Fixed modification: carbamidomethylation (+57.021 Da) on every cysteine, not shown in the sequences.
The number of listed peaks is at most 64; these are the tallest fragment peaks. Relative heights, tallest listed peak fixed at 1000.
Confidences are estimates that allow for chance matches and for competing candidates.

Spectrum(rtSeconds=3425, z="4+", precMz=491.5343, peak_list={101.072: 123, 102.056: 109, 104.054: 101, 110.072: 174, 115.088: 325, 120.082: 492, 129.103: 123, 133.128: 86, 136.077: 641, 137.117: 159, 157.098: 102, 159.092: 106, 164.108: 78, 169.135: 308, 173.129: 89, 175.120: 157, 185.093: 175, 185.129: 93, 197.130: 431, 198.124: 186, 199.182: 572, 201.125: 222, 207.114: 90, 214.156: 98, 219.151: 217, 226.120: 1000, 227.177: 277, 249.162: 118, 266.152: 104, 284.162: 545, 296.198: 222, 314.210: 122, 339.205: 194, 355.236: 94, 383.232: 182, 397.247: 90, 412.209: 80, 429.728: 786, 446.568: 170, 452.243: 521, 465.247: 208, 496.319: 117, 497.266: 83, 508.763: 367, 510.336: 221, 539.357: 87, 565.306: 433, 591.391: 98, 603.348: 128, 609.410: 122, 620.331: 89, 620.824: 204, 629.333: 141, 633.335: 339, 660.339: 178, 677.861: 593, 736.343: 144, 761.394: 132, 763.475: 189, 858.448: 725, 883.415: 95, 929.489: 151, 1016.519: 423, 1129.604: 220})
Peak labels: y1 at 175.120; y5 at 633.335; y6 at 761.394; y7 at 858.448; y7++ at 429.728; y8 at 929.489; y8++ at 465.247; y9 at 1016.519; y9++ at 508.763; y10 at 1129.604; y10++ at 565.306; y11++ at 629.333; y12++ at 677.861; y12+++ at 452.243; b2 at 227.177; b3 at 314.210; b5 at 510.336; y11-H2O++ at 620.331; y11-NH3++ at 620.824; b3-H2O at 296.198; b6-H2O at 591.391; a2 at 199.182; int SP-CO at 157.098; int PV-CO at 169.135; int LS-CO at 173.129; int SP at 185.093; int PV at 197.130; int PQ-CO at 198.124; int LS at 201.125; int PQ at 226.120; int SPV-H2O at 266.152; int SPV at 284.162; int PQI at 339.205; int SPVV at 383.232; int LSPV at 397.247; immonium Q at 101.072; immonium E at 102.056
Match: LLSPVVPQISAPQSNKER, 0.99
Chemical formula: C86H147N25O27 | Calculated monoisotopic mass: 1962.0898 Da | Error: +9.3 ppm | Share of listed intensity explained: 71% | Measured neutral mass: 1962.108 Da | Order not fixed by the main ion series: P4-V5, S14-E17

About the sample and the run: Source species: Homo sapiens. Proteolytic enzyme: trypsin. Fragmented using HCD.